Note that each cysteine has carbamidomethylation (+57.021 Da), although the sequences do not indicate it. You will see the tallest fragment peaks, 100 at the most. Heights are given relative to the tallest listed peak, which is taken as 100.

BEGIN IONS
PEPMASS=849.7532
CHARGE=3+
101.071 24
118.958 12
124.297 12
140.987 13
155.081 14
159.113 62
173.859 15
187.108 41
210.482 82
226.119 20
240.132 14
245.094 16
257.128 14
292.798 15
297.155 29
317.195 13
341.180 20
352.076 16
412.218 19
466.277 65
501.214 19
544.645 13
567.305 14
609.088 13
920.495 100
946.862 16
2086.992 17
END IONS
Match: SVATAPAQQAAPMQQM[+15.9949]PQQTPPPR (weak) or SVATAPAQQAAPM[+15.9949]QQMPQQTPPPR (very weak)
Fragment matches (best match):
101.071  imm(Q)
159.113  a2
187.108  b2
226.119  internal-PQ
240.132  b3-H2O
245.094  internal-M[+15.9949]P
297.155  internal-PAQ
341.180  b4-H2O
412.218  y7++
466.277  y4
501.214  internal-QQM[+15.9949]P
920.495  y8

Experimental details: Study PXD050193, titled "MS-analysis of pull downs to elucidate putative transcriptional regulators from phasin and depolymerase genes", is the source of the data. The origin of the sample is Cupriavidus necator H16. Sample details: strain: Re2058/pCB113 (derived from H16); material: promoter pull-down eluate from crude protein extract; medium: mineral salts medium with canola oil and urea; treatment: promoter DNA pull-down. Enzymatic digestion was performed using trypsin. Measurements were performed with Q Exactive HF as the instrument. Multiply charged fragments may be listed at their singly charged m/z, since the data were charge-deconvoluted.